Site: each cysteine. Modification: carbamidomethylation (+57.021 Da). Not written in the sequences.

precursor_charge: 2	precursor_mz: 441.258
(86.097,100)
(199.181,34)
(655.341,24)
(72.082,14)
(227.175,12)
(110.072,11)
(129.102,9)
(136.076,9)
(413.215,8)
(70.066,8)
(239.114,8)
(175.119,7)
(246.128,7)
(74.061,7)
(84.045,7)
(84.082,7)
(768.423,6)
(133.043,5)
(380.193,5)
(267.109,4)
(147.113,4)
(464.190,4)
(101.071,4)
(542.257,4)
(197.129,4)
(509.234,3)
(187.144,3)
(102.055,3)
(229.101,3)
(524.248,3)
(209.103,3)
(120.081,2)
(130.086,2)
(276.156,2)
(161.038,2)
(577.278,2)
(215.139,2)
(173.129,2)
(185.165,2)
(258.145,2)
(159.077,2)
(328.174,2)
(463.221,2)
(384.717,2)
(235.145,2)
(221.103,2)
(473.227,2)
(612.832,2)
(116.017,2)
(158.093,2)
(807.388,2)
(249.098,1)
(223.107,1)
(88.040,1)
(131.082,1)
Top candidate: LLLEHEK, probability 0.75; else ILLEHEK, probability 0.15
These differ only by I and L, which have the same mass.
Measured neutral mass: 880.501 Da
Fragment annotation under the best match: 86.097 Imm-L/I, 199.181 a2, 655.341 y5, 227.175 b2, 110.072 Imm-H, 129.102 y1-H2O, 413.215 y3, 239.114 int. EH-CO, 84.045 Imm-E-H2O, 84.082 Imm-K-NH3, 768.423 y6, 380.193 int. LEH, 267.109 int. EH, 147.113 y1, 542.257 y4, 509.234 int. LEHE, 102.055 Imm-E, 524.248 y4-H2O, 130.086 y1-NH3, 276.156 y2, 258.145 y2-H2O, 328.174 y5++, 384.717 y6++, 249.098 int. EH-H2O

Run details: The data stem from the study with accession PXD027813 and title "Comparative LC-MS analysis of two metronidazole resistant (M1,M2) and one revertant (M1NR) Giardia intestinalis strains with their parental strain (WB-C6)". The sample under study is from Giardia lamblia ATCC 50803. Enzyme: trypsin. Spectra were recorded on Q Exactive Plus using HCD fragmentation.